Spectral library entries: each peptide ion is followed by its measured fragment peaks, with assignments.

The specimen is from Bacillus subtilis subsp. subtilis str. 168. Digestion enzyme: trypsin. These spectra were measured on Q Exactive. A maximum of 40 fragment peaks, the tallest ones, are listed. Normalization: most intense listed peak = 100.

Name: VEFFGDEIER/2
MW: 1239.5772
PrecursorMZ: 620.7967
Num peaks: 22
100.087 6
102.055 9 E immonium
120.081 100 F immonium
130.332 7
136.076 8
159.113 10
160.698 10
175.119 23 y1
192.069 30
201.101 14
201.123 67 a2
207.403 7
211.826 41
224.041 21
229.118 60 b2
267.148 17
353.323 11
489.207 7
546.297 9
718.334 38 y6
865.407 49 y7
1012.473 55 y8
Assignment confidence: 99%